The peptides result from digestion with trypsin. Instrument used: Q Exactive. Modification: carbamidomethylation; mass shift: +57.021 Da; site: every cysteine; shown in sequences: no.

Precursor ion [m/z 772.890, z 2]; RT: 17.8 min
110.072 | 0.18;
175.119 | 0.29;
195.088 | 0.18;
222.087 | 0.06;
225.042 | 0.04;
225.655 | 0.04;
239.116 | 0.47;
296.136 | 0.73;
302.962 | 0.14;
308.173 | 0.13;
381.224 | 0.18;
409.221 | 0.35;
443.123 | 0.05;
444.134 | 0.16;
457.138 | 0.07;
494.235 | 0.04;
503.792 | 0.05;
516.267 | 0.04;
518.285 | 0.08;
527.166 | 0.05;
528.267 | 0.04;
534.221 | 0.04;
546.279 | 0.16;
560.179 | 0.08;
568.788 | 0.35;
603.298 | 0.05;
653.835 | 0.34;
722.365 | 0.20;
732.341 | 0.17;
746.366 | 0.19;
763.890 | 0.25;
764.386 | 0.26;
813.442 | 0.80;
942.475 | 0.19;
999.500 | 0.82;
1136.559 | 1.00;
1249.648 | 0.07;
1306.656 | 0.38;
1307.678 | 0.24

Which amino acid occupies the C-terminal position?
Arginine (R).

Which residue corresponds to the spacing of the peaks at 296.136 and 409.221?
The gap amounts to 113.085; the matching residue is leucine or isoleucine (L/I) at residue mass 113.084.

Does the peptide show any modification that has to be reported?
No modification to report.

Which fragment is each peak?
175.119,y_1 +R
516.267,y_4 +FGH
813.442,y_7 +PTV
942.475,y_8 +E
999.500,y_9 +G
1136.559,y_10 +H
568.788,y_10++
1249.648,y_11 +I
1306.656,y_12 +G
653.835,y_12++
722.365,y_13++ +H
239.116,b_2 +TH
296.136,b_3 +G
409.221,b_4 +I
546.279,b_5 +H
603.298,b_6 +G
732.341,b_7 +E
528.267,b_5-H2O
381.224,a_4
518.285,a_5
763.890,precursor-H2O++
764.386,precursor-NH3++
195.088,internal HG
308.173,internal HGI
110.072,imm. H

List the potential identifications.
THGIHGEPTVFGHR
Match probability: 99%

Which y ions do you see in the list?
y1, y4, y7, y8, y9, y10, y11, y12 and y13.